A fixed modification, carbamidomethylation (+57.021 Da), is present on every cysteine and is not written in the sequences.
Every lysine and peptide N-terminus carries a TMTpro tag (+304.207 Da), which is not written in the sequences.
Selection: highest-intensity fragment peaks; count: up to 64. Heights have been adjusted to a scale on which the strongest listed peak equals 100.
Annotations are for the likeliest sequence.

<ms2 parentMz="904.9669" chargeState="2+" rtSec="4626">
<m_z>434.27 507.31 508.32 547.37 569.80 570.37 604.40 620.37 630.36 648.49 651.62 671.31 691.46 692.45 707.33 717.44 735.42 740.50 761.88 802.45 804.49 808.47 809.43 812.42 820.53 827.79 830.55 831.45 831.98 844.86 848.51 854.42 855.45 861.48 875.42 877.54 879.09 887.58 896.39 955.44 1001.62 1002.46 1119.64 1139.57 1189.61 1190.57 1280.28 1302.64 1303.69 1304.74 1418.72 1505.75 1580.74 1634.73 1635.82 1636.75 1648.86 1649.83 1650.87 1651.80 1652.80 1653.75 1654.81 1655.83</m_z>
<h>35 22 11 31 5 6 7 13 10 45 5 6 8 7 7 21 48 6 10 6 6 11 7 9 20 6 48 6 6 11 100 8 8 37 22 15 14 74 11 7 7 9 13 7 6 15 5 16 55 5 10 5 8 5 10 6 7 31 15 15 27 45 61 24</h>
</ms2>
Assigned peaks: 507.31: b(2) | 1302.64: y(10) | 620.37: b(3) | 808.47: y(6) | 691.46: b(4) | 854.42: b(5) | 955.44: y(7) | 1001.62: b(6) | 809.43: y(6) 13C | 671.31: y(5) | 1189.61: y(9) | 1634.73: b(11) | 569.80: b(7)^2
Proposed sequence: SDLAYFHYYGLR (very likely)
Modified residues: only the fixed ones
Theoretical neutral mass: 1807.9218 Da
Intensity explained: 11%
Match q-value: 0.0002
Protein match: Putative Zinc-containing dehydrogenase (KY5_6962, A0A291QJI8)
Position in protein: 89-100
Organism: Streptomyces formicae

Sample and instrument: Species: Streptomyces formicae. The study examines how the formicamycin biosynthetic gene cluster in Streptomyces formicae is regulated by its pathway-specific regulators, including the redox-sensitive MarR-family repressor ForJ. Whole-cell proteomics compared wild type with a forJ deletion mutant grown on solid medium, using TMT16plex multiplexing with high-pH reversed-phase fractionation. Recorded for this sample: material: whole-cell biomass; medium: SFM agar; time: 5 days growth. The proteins were cleaved with trypsin. Acquired on Orbitrap Eclipse with CID. Fragment masses are of low resolution, good to about 0.5 m/z.